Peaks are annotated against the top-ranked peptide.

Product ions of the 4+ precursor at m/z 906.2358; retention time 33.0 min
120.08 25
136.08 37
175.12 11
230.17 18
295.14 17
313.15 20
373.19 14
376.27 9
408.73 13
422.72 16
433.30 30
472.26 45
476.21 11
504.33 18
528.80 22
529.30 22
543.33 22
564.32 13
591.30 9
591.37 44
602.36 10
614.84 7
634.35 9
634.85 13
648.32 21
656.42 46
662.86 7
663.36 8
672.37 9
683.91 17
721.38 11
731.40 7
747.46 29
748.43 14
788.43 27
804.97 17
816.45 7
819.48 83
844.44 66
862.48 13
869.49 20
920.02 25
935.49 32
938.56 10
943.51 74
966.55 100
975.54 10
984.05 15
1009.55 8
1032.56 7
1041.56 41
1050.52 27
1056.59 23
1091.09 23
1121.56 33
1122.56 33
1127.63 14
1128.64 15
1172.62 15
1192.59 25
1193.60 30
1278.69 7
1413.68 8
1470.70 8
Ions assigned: 376.27 -> y1, 433.30 -> y2, 504.33 -> y3, 591.37 -> y4, 747.46 -> y6, 862.48 -> y7, 1009.55 -> y8, 683.91 -> y9 2+, 748.43 -> y10 2+, 804.97 -> y11 2+, 869.49 -> y12 2+, 920.02 -> y13 2+, 984.05 -> y14 2+, 1041.56 -> y15 2+, 1091.09 -> y16 2+, 1172.62 -> y17 2+, 543.33 -> b3, 656.42 -> b4, 819.48 -> b5, 966.55 -> b6, 1278.69 -> b9, 975.54 -> y14-NH3 2+, 1032.56 -> y15-H2O 2+, 938.56 -> a6, 295.14 -> internal PSQ-H2O, 313.15 -> internal PSQ, 476.21 -> internal PSQY, 120.08 -> immonium F, 136.08 -> immonium Y, 230.17 -> cleaved tag
Candidates:
1. (+229.16)-AIEIYFPSQYVDQTELEK(+229.16)FDGVSAGK(+229.16) | 99%
Elemental formula: C158[13C]12H260N33[15N]3O50; Explained intensity: 52%; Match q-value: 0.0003; Protein match: Hydroxymethylglutaryl-CoA synthase (CTHT_0043740, G0S8X1); Neutral mass: 3620.914 Da; Residues whose order the peaks leave open: A1-E3, P7-Q9, G21-V22

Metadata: Material from Thermochaetoides thermophila was analysed. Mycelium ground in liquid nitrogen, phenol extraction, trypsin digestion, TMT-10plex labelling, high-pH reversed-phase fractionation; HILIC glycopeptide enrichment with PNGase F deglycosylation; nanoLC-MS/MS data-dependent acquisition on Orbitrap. Sample conditions: strain: CGMCC 3.17990; material: mycelium; medium: CCM medium; time: 3 days growth; temperature: 30, 50 and 55 °C mixed in one TMT set; fraction: 4. Proteolysis was carried out with trypsin. Fragmentation: HCD; instrument: Q Exactive Plus.